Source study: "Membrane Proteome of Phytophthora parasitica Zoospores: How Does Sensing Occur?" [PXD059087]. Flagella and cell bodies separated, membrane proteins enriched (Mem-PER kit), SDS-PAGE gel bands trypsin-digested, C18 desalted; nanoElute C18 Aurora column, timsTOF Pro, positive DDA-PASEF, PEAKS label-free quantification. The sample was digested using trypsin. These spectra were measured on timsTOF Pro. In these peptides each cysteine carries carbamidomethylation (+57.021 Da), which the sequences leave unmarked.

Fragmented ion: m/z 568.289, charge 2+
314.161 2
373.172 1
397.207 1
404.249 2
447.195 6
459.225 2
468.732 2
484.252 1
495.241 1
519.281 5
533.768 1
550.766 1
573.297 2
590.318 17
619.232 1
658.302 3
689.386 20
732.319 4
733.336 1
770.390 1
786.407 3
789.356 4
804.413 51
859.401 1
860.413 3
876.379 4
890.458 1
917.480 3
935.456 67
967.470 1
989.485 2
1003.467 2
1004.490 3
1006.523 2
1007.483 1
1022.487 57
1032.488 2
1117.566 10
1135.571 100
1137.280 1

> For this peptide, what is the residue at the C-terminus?
Residue: lysine (K).

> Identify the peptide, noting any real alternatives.
LSMDVADKEK
Certainty: 99%

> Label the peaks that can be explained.
373.17 [int DKE]; 404.25 [y3]; 447.20 [b4]; 459.23 [y8-H2O^2]; 495.24 [b9^2]; 519.28 [y4]; 573.30 [y5-NH3]; 590.32 [y5]; 689.39 [y6]; 732.32 [b7]; 786.41 [y7-H2O]; 804.41 [y7]; 860.41 [b8]; 935.46 [y8]; 1004.49 [y9-H2O]; 1022.49 [y9]; 1135.57 [precursor]

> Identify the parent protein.
Chaperonin GroL (L914_12624, W2KT68), residues 179 to 188 (shared; other genes: 1).